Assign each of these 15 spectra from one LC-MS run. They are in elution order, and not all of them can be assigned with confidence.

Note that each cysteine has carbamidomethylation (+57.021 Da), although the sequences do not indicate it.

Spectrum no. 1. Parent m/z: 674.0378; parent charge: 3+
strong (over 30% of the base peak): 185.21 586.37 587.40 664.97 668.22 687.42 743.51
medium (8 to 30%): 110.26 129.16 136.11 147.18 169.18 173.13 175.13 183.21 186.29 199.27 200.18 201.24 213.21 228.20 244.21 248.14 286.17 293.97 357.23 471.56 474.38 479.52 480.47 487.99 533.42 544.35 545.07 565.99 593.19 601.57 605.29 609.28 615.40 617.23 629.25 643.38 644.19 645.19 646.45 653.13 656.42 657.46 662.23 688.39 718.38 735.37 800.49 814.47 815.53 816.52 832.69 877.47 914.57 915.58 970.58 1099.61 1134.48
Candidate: QVQHELKLENITPVQSR at M+1
How sure: near certain
Other possibilities: none found
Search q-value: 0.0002
Fragment assignments:
| m/z | ion |
|---|---|
| 175.13 | y1+ |
| 200.18 | a2+ |
| 228.20 | b2+ |
| 244.21 | y2-H2O+ |
| 544.35 | b9-H2O++ or b14+++ |
| 586.37 | y5+ |
| 587.40 | y5+ iso1 |
| 605.29 | b5-NH3+ |
| 687.42 | y6+ |
| 688.39 | y6+ iso1 |
| 718.38 | b6-NH3+ |
| 735.37 | b6+ |
| 800.49 | y7+ |
| 832.69 | y14++ |
| 914.57 | y8+ |
| 915.58 | y8+ iso1 |

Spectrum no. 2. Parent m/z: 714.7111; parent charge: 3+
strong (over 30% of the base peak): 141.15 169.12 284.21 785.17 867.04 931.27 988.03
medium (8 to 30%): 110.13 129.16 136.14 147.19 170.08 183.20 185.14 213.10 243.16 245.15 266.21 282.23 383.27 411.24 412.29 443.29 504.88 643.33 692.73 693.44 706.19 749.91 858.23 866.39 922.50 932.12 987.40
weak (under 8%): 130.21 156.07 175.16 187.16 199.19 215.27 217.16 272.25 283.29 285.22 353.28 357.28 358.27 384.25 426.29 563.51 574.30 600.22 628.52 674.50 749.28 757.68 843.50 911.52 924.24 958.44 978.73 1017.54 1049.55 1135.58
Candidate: [Delta:H(2)C(2)]-AAIEYAITNDRDSVTLVHK
How sure: likely
Other possibilities: none found
Fragment assignments:
| m/z | ion |
|---|---|
| 110.13 | imm(H) |
| 129.16 | y1-H2O+ |
| 136.14 | imm(Y) |
| 141.15 | a2+ |
| 147.19 | y1+ |
| 169.12 | b2+ |
| 266.21 | y2-H2O+ |
| 282.23 | b3+ |
| 284.21 | y2+ |
| 383.27 | y3+ |
| 384.25 | y3+ iso1 |
| 411.24 | b4+ |
| 412.29 | b4+ iso1 |
| 574.30 | b5+ |
| 692.73 | y12++ |
| 785.17 | y14++ |
| 866.39 | y15++ |
| 931.27 | y16++ |
| 978.73 | y17-H2O++ |
| 987.40 | y17++ |

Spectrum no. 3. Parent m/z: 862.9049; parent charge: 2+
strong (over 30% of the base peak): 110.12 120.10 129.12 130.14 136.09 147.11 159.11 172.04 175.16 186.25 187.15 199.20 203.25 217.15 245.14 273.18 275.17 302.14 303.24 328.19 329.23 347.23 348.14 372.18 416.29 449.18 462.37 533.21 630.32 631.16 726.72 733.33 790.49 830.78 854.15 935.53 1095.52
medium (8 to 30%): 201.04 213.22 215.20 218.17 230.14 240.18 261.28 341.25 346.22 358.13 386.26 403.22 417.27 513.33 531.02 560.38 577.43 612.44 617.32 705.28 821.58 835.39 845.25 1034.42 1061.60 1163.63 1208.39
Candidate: GNTPFLSW[Dioxidation]CVQQGAK
How sure: very likely
Other possibilities: none found
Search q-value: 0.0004
Fragment assignments:
| m/z | ion |
|---|---|
| 120.10 | imm(F) |
| 129.12 | y1-H2O+ |
| 147.11 | y1+ |
| 172.04 | b2+ |
| 201.04 | y2-NH3+ |
| 218.17 | y2+ |
| 245.14 | a3+ |
| 273.18 | b3+ |
| 275.17 | y3+ |
| 386.26 | y4-NH3+ |
| 403.22 | y4+ |
| 513.33 | y5-H2O+ |
| 612.44 | y6-H2O+ or b6-H2O+ |
| 630.32 | y6+ or b6+ |
| 790.49 | y7+ |
| 854.15 | precursor-H2O++ |
| 935.53 | b8+ |
| 1095.52 | y9+ |

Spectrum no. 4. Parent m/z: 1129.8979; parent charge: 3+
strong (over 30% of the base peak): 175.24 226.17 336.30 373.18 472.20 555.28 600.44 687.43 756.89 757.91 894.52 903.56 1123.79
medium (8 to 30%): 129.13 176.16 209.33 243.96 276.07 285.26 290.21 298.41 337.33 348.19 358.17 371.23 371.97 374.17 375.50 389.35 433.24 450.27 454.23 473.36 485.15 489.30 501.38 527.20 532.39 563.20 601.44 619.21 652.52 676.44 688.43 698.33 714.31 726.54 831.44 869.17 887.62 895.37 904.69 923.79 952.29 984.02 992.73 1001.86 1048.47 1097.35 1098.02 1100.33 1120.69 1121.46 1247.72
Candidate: KPQFVSPGQMGNIVDKFHEGGNDKVILCDR at M+2
How sure: very likely
Other possibilities: none found
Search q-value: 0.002
Fragment assignments:
| m/z | ion |
|---|---|
| 175.24 | y1+ |
| 226.17 | b2+ |
| 290.21 | y2+ |
| 336.30 | b3-H2O+ |
| 433.24 | y3-NH3+ |
| 450.27 | y3+ |
| 501.38 | b4+ |
| 563.20 | y4+ |
| 600.44 | b5+ |
| 601.44 | b5+ iso1 |
| 676.44 | y5+ |
| 687.43 | b6+ |
| 688.43 | b6+ iso1 |
| 756.89 | y13++ |
| 894.52 | y15++ |
| 903.56 | y7+ |
| 904.69 | y7+ iso1 |
| 952.29 | y16++ |
| 992.73 | y17-H2O++ |
| 1001.86 | y17++ |

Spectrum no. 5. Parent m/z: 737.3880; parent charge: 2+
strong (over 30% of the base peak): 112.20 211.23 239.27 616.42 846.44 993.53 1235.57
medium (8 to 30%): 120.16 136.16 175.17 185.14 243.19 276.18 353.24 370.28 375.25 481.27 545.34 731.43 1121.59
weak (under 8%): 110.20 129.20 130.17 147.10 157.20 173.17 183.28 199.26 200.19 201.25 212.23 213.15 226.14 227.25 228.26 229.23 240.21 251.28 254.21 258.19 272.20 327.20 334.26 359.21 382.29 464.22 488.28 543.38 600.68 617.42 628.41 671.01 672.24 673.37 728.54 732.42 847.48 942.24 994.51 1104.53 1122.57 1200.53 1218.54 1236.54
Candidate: [Delta:H(2)C(2)]-VLNQFDDAGIVTR
How sure: likely
Other possibilities: none found
Fragment assignments:
| m/z | ion |
|---|---|
| 120.16 | imm(F) |
| 157.20 | y1-H2O+ |
| 175.17 | y1+ |
| 211.23 | a2+ |
| 239.27 | b2+ |
| 258.19 | y2-H2O+ |
| 276.18 | y2+ |
| 353.24 | b3+ |
| 375.25 | y3+ |
| 464.22 | b4-NH3+ |
| 481.27 | b4+ |
| 545.34 | y5+ |
| 616.42 | y6+ |
| 617.42 | y6+ iso1 |
| 628.41 | b5+ |
| 728.54 | precursor-H2O++ |
| 731.43 | y7+ |
| 732.42 | y7+ iso1 |
| 846.44 | y8+ |
| 847.48 | y8+ iso1 |
| 993.53 | y9+ |
| 994.51 | y9+ iso1 |
| 1104.53 | y10-NH3+ |
| 1121.59 | y10+ |
| 1122.57 | y10+ iso1 |
| 1218.54 | y11-NH3+ |
| 1235.57 | y11+ |
| 1236.54 | y11+ iso1 |

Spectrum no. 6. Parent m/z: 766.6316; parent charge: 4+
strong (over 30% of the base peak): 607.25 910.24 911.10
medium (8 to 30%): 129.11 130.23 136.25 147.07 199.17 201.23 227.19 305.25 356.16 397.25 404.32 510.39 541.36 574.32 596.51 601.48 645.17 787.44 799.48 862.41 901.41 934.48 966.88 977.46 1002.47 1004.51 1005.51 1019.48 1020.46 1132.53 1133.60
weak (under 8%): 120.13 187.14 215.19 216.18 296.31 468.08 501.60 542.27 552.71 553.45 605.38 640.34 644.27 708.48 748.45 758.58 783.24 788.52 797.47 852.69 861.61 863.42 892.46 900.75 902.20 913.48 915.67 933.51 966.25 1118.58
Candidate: VKNELSQYGILPEEW[Dioxidation]GGESQFVHVSAK
How sure: likely
Other possibilities: none found
Fragment assignments:
| m/z | ion |
|---|---|
| 120.13 | imm(F) |
| 129.11 | y1-H2O+ |
| 136.25 | imm(Y) |
| 147.07 | y1+ |
| 305.25 | y3+ |
| 404.32 | y4+ |
| 510.39 | b9++ |
| 541.36 | y5+ |
| 542.27 | y5+ iso1 |
| 607.25 | y16+++ |
| 640.34 | y6+ |
| 787.44 | y7+ |
| 788.52 | y7+ iso1 |
| 799.48 | b7+ |
| 861.61 | y15++ |
| 910.24 | y16++ or b15++ |
| 915.67 | y8+ |
| 934.48 | a8+ |
| 966.88 | b17++ or y17++ |
| 1002.47 | y9+ |
| 1019.48 | b9+ |
| 1020.46 | b9+ iso1 |
| 1132.53 | b10+ |

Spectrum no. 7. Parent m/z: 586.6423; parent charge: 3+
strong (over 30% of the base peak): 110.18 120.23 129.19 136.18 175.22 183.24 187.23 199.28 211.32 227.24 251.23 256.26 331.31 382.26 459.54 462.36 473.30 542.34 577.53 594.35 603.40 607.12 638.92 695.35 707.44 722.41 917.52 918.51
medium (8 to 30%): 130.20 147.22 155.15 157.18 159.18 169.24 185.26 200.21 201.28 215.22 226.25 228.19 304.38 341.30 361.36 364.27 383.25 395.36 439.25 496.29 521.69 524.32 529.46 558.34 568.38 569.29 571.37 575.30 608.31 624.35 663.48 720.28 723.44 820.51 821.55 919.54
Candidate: HLMPQLESVFLMPSK at M+1
How sure: near certain
Other possibilities: none found
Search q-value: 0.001
Fragment assignments:
| m/z | ion |
|---|---|
| 110.18 | imm(H) |
| 120.23 | imm(F) |
| 129.19 | y1-H2O+ |
| 147.22 | y1+ |
| 251.23 | b2+ |
| 304.38 | b5++ |
| 331.31 | y3+ |
| 364.27 | b3-H2O+ |
| 382.26 | b3+ |
| 462.36 | y4+ |
| 558.34 | y5-NH3+ |
| 575.30 | y5+ |
| 722.41 | y6+ |
| 821.55 | y7+ |

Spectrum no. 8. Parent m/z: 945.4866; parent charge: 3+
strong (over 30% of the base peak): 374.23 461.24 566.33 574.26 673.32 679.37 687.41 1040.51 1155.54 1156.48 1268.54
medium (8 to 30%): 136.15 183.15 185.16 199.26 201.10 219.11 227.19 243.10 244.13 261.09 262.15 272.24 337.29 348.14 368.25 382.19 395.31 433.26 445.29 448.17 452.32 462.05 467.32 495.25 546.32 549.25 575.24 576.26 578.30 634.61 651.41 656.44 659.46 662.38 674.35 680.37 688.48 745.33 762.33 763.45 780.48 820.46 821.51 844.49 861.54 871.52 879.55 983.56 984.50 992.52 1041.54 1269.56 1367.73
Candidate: IIM[Oxidation]AEIPSPLGNITVIN[Deamidated]GYFPQGESR at M+1
How sure: very likely
Other possibilities: none found
Fragment assignments:
| m/z | ion |
|---|---|
| 136.15 | imm(Y) |
| 199.26 | a2+ |
| 227.19 | b2+ |
| 262.15 | y2+ |
| 337.29 | y6++ |
| 374.23 | b3+ |
| 445.29 | b4+ |
| 448.17 | y4+ |
| 546.32 | a5+ |
| 574.26 | b5+ |
| 575.24 | b5+ iso1 |
| 576.26 | y5+ |
| 578.30 | y10++ |
| 673.32 | y6+ |
| 674.35 | y6+ iso1 |
| 687.41 | b6+ |
| 688.48 | b6+ iso1 |
| 820.46 | y7+ |
| 821.51 | y7+ iso1 |
| 871.52 | b8+ |
| 983.56 | y8+ |
| 984.50 | y8+ iso1 |
| 1040.51 | y9+ |
| 1041.54 | y9+ iso1 |
| 1155.54 | y10+ |
| 1156.48 | y10+ iso1 |
| 1268.54 | y11+ |
| 1269.56 | y11+ iso1 |
| 1367.73 | y12+ |

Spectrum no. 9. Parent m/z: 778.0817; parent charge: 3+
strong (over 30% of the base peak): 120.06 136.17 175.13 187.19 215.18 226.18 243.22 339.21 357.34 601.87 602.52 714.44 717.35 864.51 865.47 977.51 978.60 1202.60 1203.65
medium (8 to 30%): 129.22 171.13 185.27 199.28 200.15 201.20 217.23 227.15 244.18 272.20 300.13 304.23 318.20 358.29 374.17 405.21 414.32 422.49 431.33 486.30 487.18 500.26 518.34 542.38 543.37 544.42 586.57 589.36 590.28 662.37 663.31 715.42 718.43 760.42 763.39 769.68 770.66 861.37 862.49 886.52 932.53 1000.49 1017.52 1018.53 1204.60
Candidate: VW[Dioxidation]LSAQSGVGIPQLFQALTER
How sure: very likely
Other possibilities: none found
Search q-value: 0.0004
Fragment assignments:
| m/z | ion |
|---|---|
| 120.06 | imm(F) |
| 175.13 | y1+ |
| 300.13 | b2-H2O+ |
| 304.23 | y2+ |
| 318.20 | b2+ |
| 405.21 | y3+ |
| 431.33 | b3+ |
| 518.34 | y4+ |
| 589.36 | y5+ or b5+ |
| 601.87 | y10++ |
| 717.35 | b6+ or y6+ |
| 861.37 | b8+ |
| 864.51 | y7+ |
| 932.53 | a9+ |
| 977.51 | y8+ |
| 1000.49 | b10-NH3+ |
| 1017.52 | b10+ |
| 1202.60 | y10+ |

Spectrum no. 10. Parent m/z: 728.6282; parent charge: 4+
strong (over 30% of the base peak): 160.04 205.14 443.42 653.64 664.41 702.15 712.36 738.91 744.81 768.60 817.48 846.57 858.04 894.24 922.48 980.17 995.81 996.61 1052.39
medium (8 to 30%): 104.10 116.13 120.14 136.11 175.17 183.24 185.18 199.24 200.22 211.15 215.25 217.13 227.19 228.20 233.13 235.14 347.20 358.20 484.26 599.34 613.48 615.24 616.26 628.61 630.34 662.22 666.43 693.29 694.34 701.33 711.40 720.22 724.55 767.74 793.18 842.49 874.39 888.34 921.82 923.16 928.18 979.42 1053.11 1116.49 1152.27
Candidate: MTE[Methyl]SFAQLFEESLKEIETRPGSIVR
How sure: very likely
Other possibilities: none found
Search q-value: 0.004
Fragment assignments:
| m/z | ion |
|---|---|
| 104.10 | imm(M) |
| 120.14 | imm(F) |
| 175.17 | y1+ |
| 205.14 | a2+ |
| 233.13 | b2+ |
| 358.20 | b3-H2O+ |
| 443.42 | y8++ |
| 615.24 | y16+++ |
| 664.41 | y17+++ or b11++ |
| 693.29 | y12++ |
| 702.15 | y18+++ |
| 744.81 | y19+++ |
| 793.18 | y14++ |
| 817.48 | y21+++ |
| 894.24 | y23+++ |
| 922.48 | b8+ |
| 995.81 | y17++ |
| 1052.39 | y18++ |
| 1116.49 | y19++ |

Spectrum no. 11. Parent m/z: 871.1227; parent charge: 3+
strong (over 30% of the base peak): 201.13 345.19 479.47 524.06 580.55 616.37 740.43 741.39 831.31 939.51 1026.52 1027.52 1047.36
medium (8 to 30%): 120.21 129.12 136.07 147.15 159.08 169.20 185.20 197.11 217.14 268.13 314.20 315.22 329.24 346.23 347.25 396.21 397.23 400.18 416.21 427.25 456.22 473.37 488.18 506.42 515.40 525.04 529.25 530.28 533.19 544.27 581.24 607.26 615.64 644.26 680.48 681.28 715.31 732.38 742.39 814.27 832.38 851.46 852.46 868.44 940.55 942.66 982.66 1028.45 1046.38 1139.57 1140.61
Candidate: QW[Dioxidation]WQAVSGALAELLSAQPVAQPTK
How sure: likely
Other possibilities: QWW[Dioxidation]QAVSGALAELLSAQPVAQPTK, long shot
Fragment assignments under the best match:
| m/z | ion |
|---|---|
| 147.15 | y1+ |
| 159.08 | imm(W) |
| 345.19 | y3+ |
| 456.22 | y4-NH3+ |
| 473.37 | y4+ |
| 533.19 | b3+ |
| 544.27 | y5+ |
| 644.26 | b4-NH3+ |
| 680.48 | b12++ |
| 732.38 | b5+ |
| 740.43 | y7+ |
| 814.27 | b6-NH3+ |
| 831.31 | b6+ |
| 851.46 | y8-NH3+ |
| 852.46 | y8-NH3+ iso1 |
| 868.44 | y8+ |
| 939.51 | y9+ |
| 1026.52 | y10+ |
| 1046.38 | b9+ |
| 1139.57 | y11+ |

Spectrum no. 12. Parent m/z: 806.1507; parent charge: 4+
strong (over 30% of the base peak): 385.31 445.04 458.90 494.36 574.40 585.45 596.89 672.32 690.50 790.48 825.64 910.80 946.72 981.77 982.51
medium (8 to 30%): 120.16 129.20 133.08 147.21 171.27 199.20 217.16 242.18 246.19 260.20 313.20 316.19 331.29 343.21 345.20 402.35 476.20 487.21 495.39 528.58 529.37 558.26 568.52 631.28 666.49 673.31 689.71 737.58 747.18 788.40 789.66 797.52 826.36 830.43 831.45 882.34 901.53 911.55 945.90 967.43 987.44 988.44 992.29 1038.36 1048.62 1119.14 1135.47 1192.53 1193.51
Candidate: [Delta:H(2)C(2)]-TAGSSGANPFACIAAGIASLWGPAHGGANEAALK
How sure: very likely
Other possibilities: none found
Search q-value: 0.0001
Fragment assignments:
| m/z | ion |
|---|---|
| 120.16 | imm(F) |
| 147.21 | y1+ |
| 171.27 | a2+ |
| 199.20 | b2+ |
| 242.18 | y2-H2O+ |
| 260.20 | y2+ |
| 313.20 | y3-H2O+ |
| 331.29 | y3+ |
| 343.21 | b4+ |
| 385.31 | b9++ or y4-NH3+ |
| 402.35 | y4+ |
| 458.90 | b10++ |
| 487.21 | b6+ |
| 494.36 | b11++ |
| 558.26 | b7+ |
| 568.52 | y12++ |
| 574.40 | b12++ |
| 596.89 | y13++ |
| 672.32 | b8+ |
| 673.31 | b8+ iso1 |
| 825.64 | y17++ |
| 830.43 | y9+ |
| 831.45 | y9+ iso1 |
| 882.34 | y18++ |
| 910.80 | y19++ |
| 945.90 | y20++ |
| 967.43 | y10+ |
| 981.77 | y21++ |
| 987.44 | b11+ |
| 1038.36 | y22++ or y11+ |
| 1119.14 | b24-H2O++ |
| 1135.47 | y12+ |
| 1192.53 | y13+ |
| 1193.51 | y13+ iso1 |

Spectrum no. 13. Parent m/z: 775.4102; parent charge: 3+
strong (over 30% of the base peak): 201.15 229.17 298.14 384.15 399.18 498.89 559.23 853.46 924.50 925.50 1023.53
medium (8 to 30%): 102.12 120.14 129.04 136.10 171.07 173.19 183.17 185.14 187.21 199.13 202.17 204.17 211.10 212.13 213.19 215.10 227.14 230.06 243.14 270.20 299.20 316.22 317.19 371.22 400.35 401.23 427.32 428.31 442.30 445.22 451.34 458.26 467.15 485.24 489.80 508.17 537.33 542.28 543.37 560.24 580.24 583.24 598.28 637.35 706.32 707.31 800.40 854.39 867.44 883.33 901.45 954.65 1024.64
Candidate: [Acetyl]-SVSTPSAQTLSSLVAFFNQLGK
How sure: very likely
Other possibilities: none found
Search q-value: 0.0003
Protein's organism: Salmonella phage
Fragment assignments:
| m/z | ion |
|---|---|
| 102.12 | a1+ |
| 120.14 | imm(F) |
| 201.15 | a2+ |
| 204.17 | y2+ |
| 211.10 | b2-H2O+ |
| 229.17 | b2+ |
| 298.14 | b3-H2O+ |
| 316.22 | b3+ |
| 317.19 | y3+ |
| 399.18 | b4-H2O+ |
| 400.35 | b4-H2O+ iso1 |
| 427.32 | y7++ or y4-H2O+ |
| 445.22 | y4+ |
| 542.28 | y5-NH3+ or b11-H2O++ |
| 559.23 | y5+ |
| 560.24 | y5+ iso1 |
| 583.24 | b6-H2O+ |
| 706.32 | y6+ |
| 800.40 | b8+ |
| 853.46 | y7+ |
| 854.39 | y7+ iso1 |
| 883.33 | b9-H2O+ or b17++ |
| 901.45 | b9+ |
| 924.50 | y8+ |
| 925.50 | y8+ iso1 |
| 954.65 | y18++ |
| 1023.53 | y9+ |
| 1024.64 | y9+ iso1 |

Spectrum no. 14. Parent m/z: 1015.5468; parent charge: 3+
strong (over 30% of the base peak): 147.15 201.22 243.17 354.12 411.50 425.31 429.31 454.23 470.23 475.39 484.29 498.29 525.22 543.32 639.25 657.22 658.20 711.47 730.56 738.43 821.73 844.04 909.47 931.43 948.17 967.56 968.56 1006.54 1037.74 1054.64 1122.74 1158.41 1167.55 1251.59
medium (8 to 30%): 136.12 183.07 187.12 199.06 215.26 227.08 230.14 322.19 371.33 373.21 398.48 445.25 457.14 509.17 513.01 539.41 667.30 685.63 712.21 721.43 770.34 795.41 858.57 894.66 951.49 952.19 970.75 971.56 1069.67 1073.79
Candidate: ELTQAWAVAMALGVEDKVTVPLFEAVQK at M+1
How sure: very likely
Other possibilities: none found
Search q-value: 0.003
Fragment assignments:
| m/z | ion |
|---|---|
| 147.15 | y1+ |
| 215.26 | a2+ |
| 243.17 | b2+ |
| 445.25 | y4+ |
| 454.23 | b4-H2O+ |
| 543.32 | b5+ |
| 721.43 | y6+ |
| 931.43 | y8+ |
| 970.75 | b9+ |
| 1037.74 | y19++ |
| 1122.74 | y21++ |
| 1158.41 | y22++ |
| 1251.59 | y23++ |

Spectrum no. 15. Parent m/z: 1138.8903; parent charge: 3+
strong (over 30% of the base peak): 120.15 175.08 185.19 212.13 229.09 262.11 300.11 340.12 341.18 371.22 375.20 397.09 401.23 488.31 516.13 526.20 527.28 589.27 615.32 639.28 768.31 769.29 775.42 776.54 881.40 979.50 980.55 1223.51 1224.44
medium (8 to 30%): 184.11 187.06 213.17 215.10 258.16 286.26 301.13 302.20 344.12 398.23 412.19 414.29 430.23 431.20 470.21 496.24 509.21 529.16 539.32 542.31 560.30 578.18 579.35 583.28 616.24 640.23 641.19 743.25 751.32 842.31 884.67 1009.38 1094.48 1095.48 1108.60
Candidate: [Delta:H(2)C(2)]-NAQGELEIQVGDEVDVALDAVEDGFGETLLSR
How sure: very likely
Other possibilities: none found
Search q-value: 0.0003
Fragment assignments:
| m/z | ion |
|---|---|
| 120.15 | imm(F) |
| 175.08 | y1+ |
| 184.11 | a2+ |
| 212.13 | b2+ |
| 262.11 | y2+ |
| 340.12 | b3+ |
| 375.20 | y3+ |
| 397.09 | b4+ |
| 398.23 | b4+ iso1 |
| 470.21 | y4-H2O+ |
| 488.31 | y4+ |
| 509.21 | b5-NH3+ |
| 526.20 | b5+ |
| 527.28 | b5+ iso1 |
| 583.28 | b11++ |
| 589.27 | y5+ |
| 639.28 | b6+ |
| 751.32 | b7-NH3+ |
| 768.31 | b7+ |
| 769.29 | b7+ iso1 |
| 775.42 | y7+ |
| 881.40 | b8+ |
| 979.50 | y9+ |
| 1009.38 | b9+ |
| 1094.48 | y10+ |
| 1108.60 | b10+ |
| 1223.51 | y11+ |

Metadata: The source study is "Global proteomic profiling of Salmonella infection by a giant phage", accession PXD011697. The sample was prepared from Salmonella phage SPN3US. Digest: trypsin. Spectra were acquired on Orbitrap Fusion Lumos. The fragment scans are low resolution (about ±0.5 m/z).